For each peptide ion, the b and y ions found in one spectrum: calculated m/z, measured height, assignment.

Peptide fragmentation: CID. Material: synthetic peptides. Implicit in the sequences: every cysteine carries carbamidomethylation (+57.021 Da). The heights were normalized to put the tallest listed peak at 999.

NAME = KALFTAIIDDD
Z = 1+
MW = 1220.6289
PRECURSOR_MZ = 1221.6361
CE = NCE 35
Product m/z|rel. int.|annotation
460.292|50|b4
561.340|80|b5
590.267|20|y5
632.377|240|b6
661.304|30|y6
745.461|829|b7
762.352|30|y7
858.545|999|b8
909.420|50|y8
973.572|829|b9
1022.504|50|y9
1088.599|899|b10
1093.541|20|y10

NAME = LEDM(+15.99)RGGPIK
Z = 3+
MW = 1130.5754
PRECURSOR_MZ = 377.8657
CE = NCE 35
Product m/z|rel. int.|annotation
130.602|10|y2^2
147.113|20|y1
243.134|140|b2
357.250|160|y3
358.161|210|b3
359.663|40|b6^2
387.718|669|y7^2
436.700|30|b8^2
445.232|999|y8^2
471.293|10|y5
493.242|20|b9^2
509.753|729|y9^2

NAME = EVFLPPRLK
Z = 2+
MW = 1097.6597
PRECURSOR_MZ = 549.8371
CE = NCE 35
Product m/z|rel. int.|annotation
229.118|60|b2
305.705|100|y5^2
362.247|20|y6^2
376.187|260|b3
435.782|180|y7^2
485.316|40|y8^2
489.271|100|b4
513.351|50|y4
610.404|999|y5
723.488|120|y6
870.556|100|y7
952.561|20|b8

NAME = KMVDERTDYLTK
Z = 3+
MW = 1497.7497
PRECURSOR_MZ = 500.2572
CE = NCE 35
Product m/z|rel. int.|annotation
248.160|20|y2
448.745|50|y7^2
474.238|260|b4
488.232|90|b8^2
513.267|999|y8^2
524.308|40|y4
570.780|30|y9^2
620.314|140|y10^2
626.306|20|b10^2
639.335|10|y5
676.829|50|b11^2
685.835|240|y11^2

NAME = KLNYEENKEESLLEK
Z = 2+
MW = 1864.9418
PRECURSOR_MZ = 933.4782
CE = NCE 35
Product m/z|rel. int.|annotation
276.155|30|y2
356.229|20|b3
389.239|110|y3
502.324|80|y4
519.293|60|b4
545.293|10|y9^2
574.783|20|b9^2
589.356|210|y5
639.304|20|b10^2
648.335|110|b5
674.336|40|y11^2
718.398|160|y6
739.362|80|b12^2
755.867|40|y12^2
777.378|200|b6
795.904|210|b13^2
812.889|480|y13^2
847.441|190|y7
860.425|410|b14^2
869.431|999|y14^2
891.421|120|b7
975.536|110|y8
1019.516|170|b8
1089.579|240|y9
1148.558|100|b9
1218.621|300|y10
1277.601|250|b10
1347.664|200|y11
1364.633|70|b11
1477.717|170|b12
1510.727|120|y12
1590.801|230|b13
1624.770|60|y13
1719.844|40|b14
1737.854|20|y14

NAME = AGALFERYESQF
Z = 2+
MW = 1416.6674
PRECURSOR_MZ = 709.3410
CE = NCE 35
Product m/z|rel. int.|annotation
294.145|30|y2
313.187|50|b4
373.203|10|b7^2
381.177|80|y3
415.196|20|y6^2
460.255|50|b5
479.717|30|y7^2
510.219|40|y4
519.256|70|b9^2
553.251|140|y8^2
562.772|150|b10^2
589.298|40|b6
609.793|50|y9^2
626.801|999|b11^2
645.312|30|y10^2
673.283|90|y5
673.822|60|y11^2
745.399|60|b7
829.384|50|y6
908.462|80|b8
958.427|100|y7
1037.505|350|b9
1105.495|120|y8
1124.537|120|b10
1252.596|30|b11

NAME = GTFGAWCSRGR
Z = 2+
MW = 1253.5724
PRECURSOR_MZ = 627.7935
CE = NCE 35
Product m/z|rel. int.|annotation
232.140|227|y2
306.145|45|b3
318.156|91|y5^2
363.166|91|b4
388.242|182|y3
411.195|272|y6^2
434.203|227|b5
446.714|91|y7^2
475.274|500|y4
540.738|681|b10^2
548.759|818|y9^2
599.283|999|y10^2
635.304|91|y5
780.313|136|b7
821.384|545|y6
892.421|45|y7
949.442|91|y8
1023.447|272|b9
1080.468|500|b10

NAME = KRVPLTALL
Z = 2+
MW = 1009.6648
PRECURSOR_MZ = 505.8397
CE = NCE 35
Product m/z|rel. int.|annotation
245.186|60|y2
285.203|10|b2
348.232|20|b6^2
383.750|140|b7^2
384.272|70|b3
417.271|50|y4
440.292|999|b8^2
594.409|60|b5
627.408|20|y6
695.456|40|b6
766.493|120|b7
879.577|30|b8

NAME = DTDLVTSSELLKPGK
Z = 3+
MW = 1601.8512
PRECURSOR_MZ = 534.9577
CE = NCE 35
Product m/z|rel. int.|annotation
204.134|40|y2
217.082|60|b2
301.187|70|y3
328.229|10|y6^2
332.109|80|b3
392.750|10|y7^2
429.282|40|y4
436.266|110|y8^2
445.193|140|b4
479.782|150|y9^2
530.306|20|y10^2
542.366|40|y5
544.261|80|b5
579.840|689|y11^2
636.382|250|y12^2
645.309|50|b6
651.843|10|b12^2
655.450|30|y6
693.896|999|y13^2
700.369|10|b13^2
732.341|80|b7
744.419|10|y14^2
784.493|20|y7
871.525|20|y8

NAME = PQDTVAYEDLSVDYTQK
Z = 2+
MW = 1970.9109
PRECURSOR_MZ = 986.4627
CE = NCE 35
Product m/z|rel. int.|annotation
341.146|230|b3
376.219|60|y3
442.193|70|b4
477.251|30|y8^2
539.282|220|y4
541.262|110|b5
599.285|20|y10^2
612.299|110|b6
654.309|250|y5
680.817|20|y11^2
716.336|20|y12^2
753.378|130|y6
765.870|10|y13^2
775.362|90|b7
840.410|410|y7
873.907|30|y15^2
904.405|100|b8
937.936|20|y16^2
953.494|400|y8
1019.432|170|b9
1068.521|330|y9
1132.516|120|b10
1197.563|509|y10
1219.548|50|b11
1318.616|40|b12
1360.627|649|y11
1431.664|999|y12
1433.643|230|b13
1530.732|140|y13
1596.706|30|b14
1631.780|90|y14
1697.754|30|b15
1746.807|160|y15
1825.813|20|b16

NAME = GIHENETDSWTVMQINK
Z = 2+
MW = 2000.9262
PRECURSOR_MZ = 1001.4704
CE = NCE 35
Product m/z|rel. int.|annotation
308.172|30|b3
374.240|60|y3
437.214|60|b4
492.207|10|b9^2
502.298|80|y4
510.271|20|y8^2
551.257|40|b5
553.787|10|y9^2
585.247|20|b10^2
611.300|30|y10^2
633.339|270|y5
635.770|60|b11^2
661.824|30|y11^2
680.300|130|b6
685.305|20|b12^2
726.345|90|y12^2
732.407|80|y6
781.348|70|b7
814.854|30|b14^2
833.455|220|y7
847.888|20|y14^2
871.396|80|b15^2
896.374|180|b8
916.418|440|y15^2
928.418|60|b16^2
972.960|80|y16^2
983.406|999|b9
1019.534|70|y8
1106.566|190|y9
1169.486|110|b10
1221.593|80|y10
1270.533|80|b11
1322.641|150|y11
1369.602|170|b12
1451.683|50|y12
1500.642|120|b13
1565.726|130|y13
1628.701|80|b14
1694.769|130|y14
1741.785|100|b15